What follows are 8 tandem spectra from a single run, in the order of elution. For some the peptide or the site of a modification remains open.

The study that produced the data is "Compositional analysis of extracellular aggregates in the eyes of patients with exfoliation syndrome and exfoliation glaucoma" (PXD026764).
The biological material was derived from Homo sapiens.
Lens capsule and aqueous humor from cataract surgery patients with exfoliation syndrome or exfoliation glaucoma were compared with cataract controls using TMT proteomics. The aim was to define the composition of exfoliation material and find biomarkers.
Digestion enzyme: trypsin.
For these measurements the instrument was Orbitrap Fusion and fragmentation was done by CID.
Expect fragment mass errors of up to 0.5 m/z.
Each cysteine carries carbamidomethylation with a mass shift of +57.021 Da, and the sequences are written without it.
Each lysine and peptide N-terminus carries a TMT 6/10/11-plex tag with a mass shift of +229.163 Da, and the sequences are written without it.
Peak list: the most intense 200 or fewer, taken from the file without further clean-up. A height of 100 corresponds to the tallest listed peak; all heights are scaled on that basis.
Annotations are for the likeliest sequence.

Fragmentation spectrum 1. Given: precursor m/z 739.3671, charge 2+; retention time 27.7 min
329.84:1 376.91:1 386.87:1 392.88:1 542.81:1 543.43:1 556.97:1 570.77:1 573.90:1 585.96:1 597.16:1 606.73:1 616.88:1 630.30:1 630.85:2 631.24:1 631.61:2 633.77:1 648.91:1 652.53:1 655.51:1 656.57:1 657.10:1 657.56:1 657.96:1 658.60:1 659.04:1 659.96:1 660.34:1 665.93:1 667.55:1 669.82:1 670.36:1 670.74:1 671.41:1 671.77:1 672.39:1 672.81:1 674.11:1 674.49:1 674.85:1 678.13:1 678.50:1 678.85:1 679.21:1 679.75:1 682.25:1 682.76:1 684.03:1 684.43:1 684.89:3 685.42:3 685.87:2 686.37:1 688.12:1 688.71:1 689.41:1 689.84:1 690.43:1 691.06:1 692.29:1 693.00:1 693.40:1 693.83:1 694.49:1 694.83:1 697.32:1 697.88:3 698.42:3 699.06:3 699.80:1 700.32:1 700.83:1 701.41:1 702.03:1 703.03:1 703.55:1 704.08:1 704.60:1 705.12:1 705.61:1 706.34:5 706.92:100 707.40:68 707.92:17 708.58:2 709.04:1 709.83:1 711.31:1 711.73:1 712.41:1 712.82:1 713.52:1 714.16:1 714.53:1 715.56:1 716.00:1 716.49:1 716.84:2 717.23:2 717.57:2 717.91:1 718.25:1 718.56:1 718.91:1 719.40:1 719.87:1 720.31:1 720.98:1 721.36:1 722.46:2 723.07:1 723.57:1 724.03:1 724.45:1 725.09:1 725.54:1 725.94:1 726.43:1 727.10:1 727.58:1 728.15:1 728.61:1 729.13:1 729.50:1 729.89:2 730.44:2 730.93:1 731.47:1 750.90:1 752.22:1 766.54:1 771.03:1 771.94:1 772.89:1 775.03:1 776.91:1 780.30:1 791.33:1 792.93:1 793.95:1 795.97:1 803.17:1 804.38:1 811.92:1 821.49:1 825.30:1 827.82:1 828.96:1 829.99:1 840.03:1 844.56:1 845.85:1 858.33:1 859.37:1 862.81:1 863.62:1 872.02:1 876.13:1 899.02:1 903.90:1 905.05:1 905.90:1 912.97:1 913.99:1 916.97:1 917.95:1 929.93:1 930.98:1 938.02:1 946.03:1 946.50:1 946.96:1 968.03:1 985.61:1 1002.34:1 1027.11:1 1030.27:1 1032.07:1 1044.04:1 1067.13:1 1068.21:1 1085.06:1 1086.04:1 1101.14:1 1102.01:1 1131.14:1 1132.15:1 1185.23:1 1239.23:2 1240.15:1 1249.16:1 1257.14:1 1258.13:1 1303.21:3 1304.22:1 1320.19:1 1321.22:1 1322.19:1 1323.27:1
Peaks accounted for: 706.34 b5; 730.44 parent-H2O^2
Candidate peptides:
  M[Oxidation]GNTGPTGAVGDR (leaning)

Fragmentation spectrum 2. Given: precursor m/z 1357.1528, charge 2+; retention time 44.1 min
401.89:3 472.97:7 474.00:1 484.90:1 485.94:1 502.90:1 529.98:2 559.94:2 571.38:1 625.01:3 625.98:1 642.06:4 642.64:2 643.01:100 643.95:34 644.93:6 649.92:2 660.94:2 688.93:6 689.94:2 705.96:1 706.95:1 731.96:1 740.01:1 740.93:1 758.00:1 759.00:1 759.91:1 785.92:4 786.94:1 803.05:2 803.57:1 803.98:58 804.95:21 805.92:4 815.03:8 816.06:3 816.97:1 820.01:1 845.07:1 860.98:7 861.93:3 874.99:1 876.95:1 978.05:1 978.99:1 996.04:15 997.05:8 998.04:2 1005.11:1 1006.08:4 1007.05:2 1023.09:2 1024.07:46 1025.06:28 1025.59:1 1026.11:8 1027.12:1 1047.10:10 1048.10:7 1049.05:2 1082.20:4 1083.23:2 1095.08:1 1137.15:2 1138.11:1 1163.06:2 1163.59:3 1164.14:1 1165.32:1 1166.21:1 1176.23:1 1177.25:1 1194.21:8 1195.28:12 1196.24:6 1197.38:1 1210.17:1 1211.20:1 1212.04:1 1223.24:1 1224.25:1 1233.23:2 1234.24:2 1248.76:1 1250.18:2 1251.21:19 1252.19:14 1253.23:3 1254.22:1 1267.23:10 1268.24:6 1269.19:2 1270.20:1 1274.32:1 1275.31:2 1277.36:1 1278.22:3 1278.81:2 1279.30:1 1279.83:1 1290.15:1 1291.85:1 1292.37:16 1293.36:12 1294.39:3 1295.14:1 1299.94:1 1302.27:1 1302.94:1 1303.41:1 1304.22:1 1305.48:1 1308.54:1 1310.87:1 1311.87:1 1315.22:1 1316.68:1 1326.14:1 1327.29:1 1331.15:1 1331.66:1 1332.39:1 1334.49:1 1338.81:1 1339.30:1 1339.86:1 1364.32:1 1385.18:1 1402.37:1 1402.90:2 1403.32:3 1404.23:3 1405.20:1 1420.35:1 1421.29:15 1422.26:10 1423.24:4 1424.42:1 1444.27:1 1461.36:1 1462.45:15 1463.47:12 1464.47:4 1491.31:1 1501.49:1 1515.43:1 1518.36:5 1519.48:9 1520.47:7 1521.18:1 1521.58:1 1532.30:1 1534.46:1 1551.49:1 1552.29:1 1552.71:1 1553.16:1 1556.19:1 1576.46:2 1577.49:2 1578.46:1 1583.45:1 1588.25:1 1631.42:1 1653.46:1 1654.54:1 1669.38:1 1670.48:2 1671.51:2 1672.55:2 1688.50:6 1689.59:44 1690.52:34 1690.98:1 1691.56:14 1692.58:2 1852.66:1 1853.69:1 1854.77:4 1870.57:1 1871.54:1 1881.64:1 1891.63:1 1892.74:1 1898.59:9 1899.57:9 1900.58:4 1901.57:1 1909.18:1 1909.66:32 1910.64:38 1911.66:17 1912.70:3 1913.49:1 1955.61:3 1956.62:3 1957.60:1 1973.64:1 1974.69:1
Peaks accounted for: 472.97 y2; 643.01 y4; 815.03 y6; 1082.20 y9; 1195.28 y10; 1292.37 y11; 1462.45 y13; 1519.48 y14; 1576.46 y15; 1689.59 y16; 1909.66 y18; 401.89 b2; 688.93 b5; 803.98 b6; 860.98 b7; 1024.07 b8; 1194.21 b10; 1251.21 b11; 1421.29 b13; 1518.36 b14; 1688.50 b16; 1898.59 b18; 1955.61 b19; 625.01 y4-H2O; 1671.51 y16-H2O; 785.92 b6-H2O; 1006.08 b8-H2O; 1403.32 b13-H2O; 1404.23 b13-NH3; 660.94 a5; 996.04 a8; 474.00 y2 M+1; 625.98 y4-H2O M+1; 643.95 y4 M+1; 689.94 b5 M+1; 786.94 b6-H2O M+1; 804.95 b6 M+1; 816.06 y6 M+1; 861.93 b7 M+1; 1007.05 b8-H2O M+1; 1025.06 b8 M+1; 1083.23 y9 M+1; 1196.24 y10 M+1; 1252.19 b11 M+1; 1293.36 y11 M+1; 1405.20 b13-NH3 M+1; 1422.26 b13 M+1; 1463.47 y13 M+1; 1520.47 y14 M+1; 1577.49 y15 M+1; 1690.52 y16 M+1; 1899.57 b18 M+1; 1910.64 y18 M+1; 1956.62 b19 M+1
Candidate peptides:
  GDTGEDGYP[Oxidation]GGP[Oxidation]GPP[Oxidation]GPIGDP[Oxidation]GPK (leaning)

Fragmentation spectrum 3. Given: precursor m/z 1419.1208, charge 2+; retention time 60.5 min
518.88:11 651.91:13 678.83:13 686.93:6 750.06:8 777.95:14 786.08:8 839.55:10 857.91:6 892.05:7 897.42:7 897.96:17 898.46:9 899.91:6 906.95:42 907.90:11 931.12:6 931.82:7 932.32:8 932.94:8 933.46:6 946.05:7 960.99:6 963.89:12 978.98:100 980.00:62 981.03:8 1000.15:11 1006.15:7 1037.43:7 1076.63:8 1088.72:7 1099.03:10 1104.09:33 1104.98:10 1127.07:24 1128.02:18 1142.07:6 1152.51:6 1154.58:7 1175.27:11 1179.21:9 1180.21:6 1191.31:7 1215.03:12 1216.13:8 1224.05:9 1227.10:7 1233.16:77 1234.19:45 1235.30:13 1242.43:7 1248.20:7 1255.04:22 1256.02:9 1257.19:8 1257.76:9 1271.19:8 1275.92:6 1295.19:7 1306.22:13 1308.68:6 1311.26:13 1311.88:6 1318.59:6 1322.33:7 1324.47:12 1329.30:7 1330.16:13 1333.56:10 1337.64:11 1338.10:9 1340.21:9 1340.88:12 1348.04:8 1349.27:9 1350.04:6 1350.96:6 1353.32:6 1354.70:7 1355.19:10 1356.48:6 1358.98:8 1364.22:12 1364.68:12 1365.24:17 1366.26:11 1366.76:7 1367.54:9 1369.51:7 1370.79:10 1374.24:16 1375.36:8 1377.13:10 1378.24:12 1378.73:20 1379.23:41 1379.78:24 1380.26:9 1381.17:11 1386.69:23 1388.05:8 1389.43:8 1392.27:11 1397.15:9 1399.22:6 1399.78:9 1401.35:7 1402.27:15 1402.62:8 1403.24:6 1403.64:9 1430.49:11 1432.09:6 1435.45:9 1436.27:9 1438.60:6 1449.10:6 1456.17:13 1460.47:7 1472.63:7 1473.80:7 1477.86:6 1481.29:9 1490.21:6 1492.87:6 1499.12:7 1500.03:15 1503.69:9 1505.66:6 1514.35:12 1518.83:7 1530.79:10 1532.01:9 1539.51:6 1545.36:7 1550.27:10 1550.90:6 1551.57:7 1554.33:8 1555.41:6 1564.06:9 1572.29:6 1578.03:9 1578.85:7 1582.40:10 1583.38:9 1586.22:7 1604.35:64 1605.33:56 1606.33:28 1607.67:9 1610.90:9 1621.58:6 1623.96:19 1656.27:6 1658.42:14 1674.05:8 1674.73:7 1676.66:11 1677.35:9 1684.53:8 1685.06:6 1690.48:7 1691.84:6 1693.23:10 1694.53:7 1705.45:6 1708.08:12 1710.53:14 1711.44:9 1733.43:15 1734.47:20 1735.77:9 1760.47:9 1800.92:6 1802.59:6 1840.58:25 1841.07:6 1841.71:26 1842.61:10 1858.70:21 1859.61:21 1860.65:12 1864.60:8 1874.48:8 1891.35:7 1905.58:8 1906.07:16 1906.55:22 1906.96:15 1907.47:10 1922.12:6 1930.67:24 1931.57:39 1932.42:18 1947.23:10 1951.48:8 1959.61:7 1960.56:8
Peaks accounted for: 686.93 y6; 786.08 y7; 1104.09 y10; 1233.16 y11; 1435.45 y13; 1582.40 y14; 1710.53 y15; 1930.67 y17; 518.88 b2; 678.83 b3; 777.95 b4; 906.95 b5; 1127.07 b7; 1255.04 b8; 1402.27 b9; 1604.35 b11; 1733.43 b12; 1891.35 b14; 1586.22 b11-H2O; 1874.48 b14-NH3; 750.06 a4; 1099.03 a7; 1227.10 a8; 1374.24 a9; 907.90 b5 M+1; 1104.98 y10 M+1; 1128.02 b7 M+1; 1234.19 y11 M+1; 1256.02 b8 M+1; 1436.27 y13 M+1; 1583.38 y14 M+1; 1605.33 b11 M+1; 1711.44 y15 M+1
Candidate peptides:
  CECVEGYQFSDEGTCVAVVDQR (doubtful)

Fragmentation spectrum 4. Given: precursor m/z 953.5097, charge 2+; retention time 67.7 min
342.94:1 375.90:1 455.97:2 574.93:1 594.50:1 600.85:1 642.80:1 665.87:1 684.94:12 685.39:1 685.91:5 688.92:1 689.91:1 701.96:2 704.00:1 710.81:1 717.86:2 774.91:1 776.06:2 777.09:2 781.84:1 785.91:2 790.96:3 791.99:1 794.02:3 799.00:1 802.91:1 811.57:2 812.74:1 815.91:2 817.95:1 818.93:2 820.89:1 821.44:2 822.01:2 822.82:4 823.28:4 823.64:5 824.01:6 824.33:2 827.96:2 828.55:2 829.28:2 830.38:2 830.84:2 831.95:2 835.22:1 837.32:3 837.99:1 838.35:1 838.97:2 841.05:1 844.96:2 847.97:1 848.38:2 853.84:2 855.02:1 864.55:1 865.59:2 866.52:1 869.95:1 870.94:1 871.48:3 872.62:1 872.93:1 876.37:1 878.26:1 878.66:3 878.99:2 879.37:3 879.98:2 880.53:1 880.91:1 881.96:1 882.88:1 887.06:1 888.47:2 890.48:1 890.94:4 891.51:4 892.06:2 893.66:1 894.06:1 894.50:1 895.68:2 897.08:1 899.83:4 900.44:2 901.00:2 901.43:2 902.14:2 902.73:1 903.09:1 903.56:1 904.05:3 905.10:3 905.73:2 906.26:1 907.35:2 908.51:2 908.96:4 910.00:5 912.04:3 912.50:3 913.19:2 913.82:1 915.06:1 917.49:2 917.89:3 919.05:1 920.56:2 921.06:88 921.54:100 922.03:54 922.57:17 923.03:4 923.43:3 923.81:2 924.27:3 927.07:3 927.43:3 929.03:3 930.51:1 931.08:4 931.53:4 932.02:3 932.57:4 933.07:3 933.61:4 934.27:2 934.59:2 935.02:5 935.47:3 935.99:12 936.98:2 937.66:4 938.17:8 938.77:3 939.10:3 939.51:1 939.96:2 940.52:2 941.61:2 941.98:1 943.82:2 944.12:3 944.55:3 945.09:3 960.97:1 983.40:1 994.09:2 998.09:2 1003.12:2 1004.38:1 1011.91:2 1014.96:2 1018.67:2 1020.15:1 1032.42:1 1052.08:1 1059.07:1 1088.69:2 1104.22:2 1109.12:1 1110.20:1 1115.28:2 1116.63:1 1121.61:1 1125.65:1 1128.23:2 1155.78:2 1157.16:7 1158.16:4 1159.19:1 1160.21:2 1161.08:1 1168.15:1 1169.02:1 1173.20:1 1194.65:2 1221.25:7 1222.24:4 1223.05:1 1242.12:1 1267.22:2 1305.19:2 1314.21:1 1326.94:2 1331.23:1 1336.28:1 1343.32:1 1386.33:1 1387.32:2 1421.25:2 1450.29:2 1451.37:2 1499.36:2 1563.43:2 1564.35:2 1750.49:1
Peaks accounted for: nothing assigned
Candidate peptides: none found

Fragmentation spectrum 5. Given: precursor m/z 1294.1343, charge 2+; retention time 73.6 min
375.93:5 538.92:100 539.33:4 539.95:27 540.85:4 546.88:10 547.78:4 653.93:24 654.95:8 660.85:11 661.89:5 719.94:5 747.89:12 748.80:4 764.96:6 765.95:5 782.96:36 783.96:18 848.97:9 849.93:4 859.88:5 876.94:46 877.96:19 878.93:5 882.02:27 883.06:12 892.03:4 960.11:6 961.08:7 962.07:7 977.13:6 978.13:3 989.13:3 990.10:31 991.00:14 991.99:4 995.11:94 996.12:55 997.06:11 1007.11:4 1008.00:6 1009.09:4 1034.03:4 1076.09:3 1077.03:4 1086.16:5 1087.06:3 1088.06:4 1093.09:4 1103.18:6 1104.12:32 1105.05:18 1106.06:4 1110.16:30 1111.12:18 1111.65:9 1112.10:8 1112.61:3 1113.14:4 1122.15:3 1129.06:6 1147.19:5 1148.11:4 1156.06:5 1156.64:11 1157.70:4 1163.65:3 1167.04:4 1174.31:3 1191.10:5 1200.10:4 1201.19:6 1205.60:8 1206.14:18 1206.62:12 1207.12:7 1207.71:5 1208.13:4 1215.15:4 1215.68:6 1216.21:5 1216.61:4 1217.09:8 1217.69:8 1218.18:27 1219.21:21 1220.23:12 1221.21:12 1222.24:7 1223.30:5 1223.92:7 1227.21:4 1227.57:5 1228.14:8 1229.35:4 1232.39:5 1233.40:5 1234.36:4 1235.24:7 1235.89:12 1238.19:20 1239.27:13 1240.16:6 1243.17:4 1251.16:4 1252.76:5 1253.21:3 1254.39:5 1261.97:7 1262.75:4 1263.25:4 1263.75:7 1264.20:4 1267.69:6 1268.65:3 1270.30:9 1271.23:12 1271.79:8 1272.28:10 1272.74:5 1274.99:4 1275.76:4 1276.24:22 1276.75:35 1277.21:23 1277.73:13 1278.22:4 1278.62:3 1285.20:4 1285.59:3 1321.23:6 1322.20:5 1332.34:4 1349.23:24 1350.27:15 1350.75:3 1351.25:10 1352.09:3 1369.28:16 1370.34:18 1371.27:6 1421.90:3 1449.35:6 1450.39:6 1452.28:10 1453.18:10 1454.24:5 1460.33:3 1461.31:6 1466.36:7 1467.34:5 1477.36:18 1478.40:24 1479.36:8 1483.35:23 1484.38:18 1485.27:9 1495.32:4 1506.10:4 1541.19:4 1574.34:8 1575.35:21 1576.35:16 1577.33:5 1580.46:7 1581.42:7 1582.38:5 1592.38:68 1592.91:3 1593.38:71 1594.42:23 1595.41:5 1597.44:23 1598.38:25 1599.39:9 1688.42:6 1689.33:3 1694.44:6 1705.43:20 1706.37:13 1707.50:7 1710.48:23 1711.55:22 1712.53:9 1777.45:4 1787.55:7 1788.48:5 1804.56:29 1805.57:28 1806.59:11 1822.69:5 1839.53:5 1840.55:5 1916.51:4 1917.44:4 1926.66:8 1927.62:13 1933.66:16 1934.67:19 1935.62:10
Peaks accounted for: 375.93 y1; 538.92 y2; 653.93 y3; 782.96 y4; 882.02 y5; 995.11 y6; 1110.16 y7; 1238.19 y8; 1369.28 y9; 1483.35 y10; 1597.44 y11; 1710.48 y12; 1839.53 y13; 660.85 b4; 747.89 b5; 876.94 b6; 990.10 b7; 1104.12 b8; 1218.18 b9; 1349.23 b10; 1477.36 b11; 1592.38 b12; 1705.43 b13; 1804.56 b14; 1933.66 b15; 977.13 y6-H2O; 1466.36 y10-NH3; 1086.16 b8-H2O; 1200.10 b9-H2O; 1201.19 b9-NH3; 1460.33 b11-NH3; 1574.34 b12-H2O; 1575.35 b12-NH3; 1688.42 b13-NH3; 1916.51 b15-NH3; 848.97 a6; 962.07 a7; 1449.35 a11; 654.95 y3 M+1; 661.89 b4 M+1; 748.80 b5 M+1; 783.96 y4 M+1; 877.96 b6 M+1; 883.06 y5 M+1; 991.00 b7 M+1; 996.12 y6 M+1; 1105.05 b8 M+1; 1111.12 y7 M+1; 1219.21 b9 M+1; 1239.27 y8 M+1; 1350.27 b10 M+1; 1467.34 y10-NH3 M+1; 1484.38 y10 M+1; 1576.35 b12-NH3 M+1; 1598.38 y11 M+1; 1689.33 b13-NH3 M+1; 1706.37 b13 M+1; 1711.55 y12 M+1; 1805.57 b14 M+1; 1840.55 y13 M+1; 1917.44 b15-NH3 M+1; 1934.67 b15 M+1
Candidate peptides:
  TSQN[Deamidated]SELNNMQDLVEDYK (tentative)
  TSQ[Deamidated]NSELNNMQDLVEDYK (tentative)
The doubt is over which residue is modified.

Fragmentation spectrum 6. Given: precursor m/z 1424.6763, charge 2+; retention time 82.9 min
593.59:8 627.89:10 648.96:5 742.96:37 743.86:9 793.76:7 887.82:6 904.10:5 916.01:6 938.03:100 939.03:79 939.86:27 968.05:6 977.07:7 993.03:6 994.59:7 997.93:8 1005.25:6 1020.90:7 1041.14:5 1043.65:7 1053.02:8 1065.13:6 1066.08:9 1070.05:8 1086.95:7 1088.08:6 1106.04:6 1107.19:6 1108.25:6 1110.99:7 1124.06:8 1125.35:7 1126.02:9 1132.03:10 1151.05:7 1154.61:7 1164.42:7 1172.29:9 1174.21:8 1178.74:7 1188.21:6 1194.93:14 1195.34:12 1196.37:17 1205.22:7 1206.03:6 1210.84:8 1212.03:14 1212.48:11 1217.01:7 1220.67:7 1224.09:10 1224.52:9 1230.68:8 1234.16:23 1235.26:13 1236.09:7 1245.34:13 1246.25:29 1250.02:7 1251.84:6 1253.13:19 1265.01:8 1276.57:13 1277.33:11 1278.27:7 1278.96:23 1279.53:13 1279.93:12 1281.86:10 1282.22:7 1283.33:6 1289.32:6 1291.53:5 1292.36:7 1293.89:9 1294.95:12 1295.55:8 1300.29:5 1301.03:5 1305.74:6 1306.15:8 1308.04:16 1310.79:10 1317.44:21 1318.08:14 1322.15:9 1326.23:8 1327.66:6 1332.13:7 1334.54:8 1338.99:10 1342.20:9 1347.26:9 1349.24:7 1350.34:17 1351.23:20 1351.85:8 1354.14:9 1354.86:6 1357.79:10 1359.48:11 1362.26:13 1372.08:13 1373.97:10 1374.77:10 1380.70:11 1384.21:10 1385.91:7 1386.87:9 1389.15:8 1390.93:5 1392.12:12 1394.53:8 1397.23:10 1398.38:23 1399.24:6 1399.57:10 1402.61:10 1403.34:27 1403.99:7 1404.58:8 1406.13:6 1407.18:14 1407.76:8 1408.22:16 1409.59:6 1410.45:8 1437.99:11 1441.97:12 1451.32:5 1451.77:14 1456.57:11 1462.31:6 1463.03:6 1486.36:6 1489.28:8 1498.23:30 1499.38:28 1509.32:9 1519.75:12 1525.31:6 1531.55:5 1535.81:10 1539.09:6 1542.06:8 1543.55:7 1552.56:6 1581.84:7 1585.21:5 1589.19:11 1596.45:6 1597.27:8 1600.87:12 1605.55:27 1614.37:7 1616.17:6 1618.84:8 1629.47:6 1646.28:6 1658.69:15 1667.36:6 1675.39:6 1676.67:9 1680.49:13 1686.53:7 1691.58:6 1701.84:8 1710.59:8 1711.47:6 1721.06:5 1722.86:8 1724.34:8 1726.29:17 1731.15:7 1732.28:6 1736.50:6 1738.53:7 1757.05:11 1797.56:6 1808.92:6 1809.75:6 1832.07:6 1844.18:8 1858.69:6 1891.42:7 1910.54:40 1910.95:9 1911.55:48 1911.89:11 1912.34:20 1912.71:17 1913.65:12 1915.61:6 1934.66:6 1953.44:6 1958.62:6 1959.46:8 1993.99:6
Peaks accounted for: 938.03 y7; 1124.06 y9; 1253.13 y10; 1350.34 y11; 1451.32 y12; 1614.37 y13; 1958.62 y16; 627.89 b4; 742.96 b5; 977.07 b7; 1234.16 b9; 1397.23 b10; 1498.23 b11; 1724.34 b13; 1910.54 b15; 1332.13 y11-H2O; 743.86 b5 M+1; 1235.26 b9 M+1; 1499.38 b11 M+1; 1959.46 y16 M+1
Candidate peptides:
  DALVDFSEQYTPEADPYFIQDR (doubtful)

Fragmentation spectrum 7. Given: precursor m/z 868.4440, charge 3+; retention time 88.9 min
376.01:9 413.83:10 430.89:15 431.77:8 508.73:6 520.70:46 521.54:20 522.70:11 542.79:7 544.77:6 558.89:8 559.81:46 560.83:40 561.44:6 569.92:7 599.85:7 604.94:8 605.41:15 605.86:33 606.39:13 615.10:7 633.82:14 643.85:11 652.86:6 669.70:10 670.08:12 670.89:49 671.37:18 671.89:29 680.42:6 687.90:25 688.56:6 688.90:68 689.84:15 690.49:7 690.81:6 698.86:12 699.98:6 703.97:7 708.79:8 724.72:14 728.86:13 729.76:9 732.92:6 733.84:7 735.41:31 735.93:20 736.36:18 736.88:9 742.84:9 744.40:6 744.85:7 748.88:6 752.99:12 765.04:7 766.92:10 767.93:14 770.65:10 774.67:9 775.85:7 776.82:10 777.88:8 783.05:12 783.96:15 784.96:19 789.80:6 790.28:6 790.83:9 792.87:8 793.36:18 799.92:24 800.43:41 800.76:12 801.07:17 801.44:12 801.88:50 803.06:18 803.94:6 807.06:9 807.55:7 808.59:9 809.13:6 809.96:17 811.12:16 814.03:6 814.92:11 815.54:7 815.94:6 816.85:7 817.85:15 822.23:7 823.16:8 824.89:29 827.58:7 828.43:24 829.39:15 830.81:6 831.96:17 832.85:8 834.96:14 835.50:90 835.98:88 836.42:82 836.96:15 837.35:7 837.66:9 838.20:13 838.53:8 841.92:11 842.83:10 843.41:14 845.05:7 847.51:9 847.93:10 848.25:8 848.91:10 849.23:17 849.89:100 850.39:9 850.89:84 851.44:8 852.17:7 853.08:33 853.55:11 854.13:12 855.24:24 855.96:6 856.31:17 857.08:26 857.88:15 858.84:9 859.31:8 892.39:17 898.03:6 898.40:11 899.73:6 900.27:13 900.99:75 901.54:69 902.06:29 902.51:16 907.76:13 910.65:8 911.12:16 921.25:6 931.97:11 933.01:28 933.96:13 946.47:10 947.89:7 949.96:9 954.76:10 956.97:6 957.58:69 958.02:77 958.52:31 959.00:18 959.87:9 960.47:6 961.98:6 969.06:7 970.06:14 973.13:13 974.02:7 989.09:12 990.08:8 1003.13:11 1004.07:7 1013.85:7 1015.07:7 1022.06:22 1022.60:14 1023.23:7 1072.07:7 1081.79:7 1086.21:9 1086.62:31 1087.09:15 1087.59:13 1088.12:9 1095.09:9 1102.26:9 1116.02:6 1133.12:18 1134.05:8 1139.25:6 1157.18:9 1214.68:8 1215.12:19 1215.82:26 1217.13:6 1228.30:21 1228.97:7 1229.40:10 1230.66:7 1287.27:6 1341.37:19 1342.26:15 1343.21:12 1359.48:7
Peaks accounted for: 430.89 y3; 559.81 y4; 688.90 y5; 933.01 y7; 1133.12 y9; 910.65 y16^2; 670.08 b4; 783.05 b5; 1157.18 b9; 1228.30 b10; 1341.37 b11; 670.89 b11^2; 735.41 b12^2; 800.43 b13^2; 835.50 b14^2; 900.99 b15^2; 958.02 b16^2; 1086.62 b18^2; 1139.25 b9-H2O; 689.84 y5 M+1; 933.96 y7 M+1; 1134.05 y9 M+1; 1342.26 b11 M+1
Candidate peptides:
  AQQLLAN[Deamidated]STALEEAMLQ[Deamidated]EQQR (doubtful)
  AQQLLAN[Deamidated]STALEEAMLQEQQ[Deamidated]R (doubtful)
  AQQLLAN[Deamidated]STALEEAMLQEQ[Deamidated]QR (doubtful)
  AQQ[Deamidated]LLAN[Deamidated]STALEEAMLQEQQR (doubtful)
The doubt is over which residue is modified.

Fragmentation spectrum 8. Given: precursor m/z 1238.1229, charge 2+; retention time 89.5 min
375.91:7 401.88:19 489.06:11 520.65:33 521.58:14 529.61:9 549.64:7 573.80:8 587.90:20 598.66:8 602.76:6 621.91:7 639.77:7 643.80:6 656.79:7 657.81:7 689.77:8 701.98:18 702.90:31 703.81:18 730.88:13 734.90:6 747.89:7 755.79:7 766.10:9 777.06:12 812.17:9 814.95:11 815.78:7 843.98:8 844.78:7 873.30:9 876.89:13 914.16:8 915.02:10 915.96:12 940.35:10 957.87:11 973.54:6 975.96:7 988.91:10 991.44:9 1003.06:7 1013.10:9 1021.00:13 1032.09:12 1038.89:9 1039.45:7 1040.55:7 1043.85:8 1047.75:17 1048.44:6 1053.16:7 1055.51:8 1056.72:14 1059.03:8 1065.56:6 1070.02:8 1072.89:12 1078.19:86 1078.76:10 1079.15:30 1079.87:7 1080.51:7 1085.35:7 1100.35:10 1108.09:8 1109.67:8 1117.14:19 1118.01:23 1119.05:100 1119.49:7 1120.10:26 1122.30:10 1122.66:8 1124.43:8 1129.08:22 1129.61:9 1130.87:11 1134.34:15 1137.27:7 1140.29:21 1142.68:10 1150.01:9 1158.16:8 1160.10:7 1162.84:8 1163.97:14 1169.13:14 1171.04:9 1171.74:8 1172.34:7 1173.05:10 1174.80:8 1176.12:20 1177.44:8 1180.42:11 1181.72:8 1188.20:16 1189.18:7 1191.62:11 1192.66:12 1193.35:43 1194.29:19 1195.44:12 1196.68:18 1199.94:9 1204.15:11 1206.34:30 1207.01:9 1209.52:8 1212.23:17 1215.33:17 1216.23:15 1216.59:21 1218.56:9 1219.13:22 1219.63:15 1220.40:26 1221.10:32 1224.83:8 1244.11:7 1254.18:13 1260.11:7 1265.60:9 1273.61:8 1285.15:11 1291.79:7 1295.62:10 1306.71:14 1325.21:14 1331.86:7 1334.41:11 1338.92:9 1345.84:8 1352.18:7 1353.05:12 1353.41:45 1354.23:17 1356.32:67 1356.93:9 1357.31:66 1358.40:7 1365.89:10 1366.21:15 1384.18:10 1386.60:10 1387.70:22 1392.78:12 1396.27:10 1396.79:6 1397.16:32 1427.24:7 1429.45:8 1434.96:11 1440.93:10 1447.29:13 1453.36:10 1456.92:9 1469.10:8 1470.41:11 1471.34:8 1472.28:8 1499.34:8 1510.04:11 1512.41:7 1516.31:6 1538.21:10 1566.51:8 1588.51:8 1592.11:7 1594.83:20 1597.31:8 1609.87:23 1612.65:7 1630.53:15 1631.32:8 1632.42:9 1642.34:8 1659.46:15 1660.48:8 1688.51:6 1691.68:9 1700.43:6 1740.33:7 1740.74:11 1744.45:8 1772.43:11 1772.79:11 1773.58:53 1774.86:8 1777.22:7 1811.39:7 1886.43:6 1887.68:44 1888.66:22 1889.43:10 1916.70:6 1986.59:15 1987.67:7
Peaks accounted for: 375.91 y1; 489.06 y2; 1078.19 y7; 1193.35 y8; 1356.32 y9; 1659.46 y12; 1887.68 y14; 401.88 b2; 587.90 b4; 702.90 b5; 1119.05 b9; 1397.16 b11; 1744.45 b14; 1986.59 b16; 975.96 a8; 703.81 b5 M+1; 1194.29 y8 M+1; 1660.48 y12 M+1; 1888.66 y14 M+1; 1987.67 b16 M+1
Candidate peptides:
  GN[Deamidated]AN[Deamidated]DIGMDYDYALLELK (fairly confident)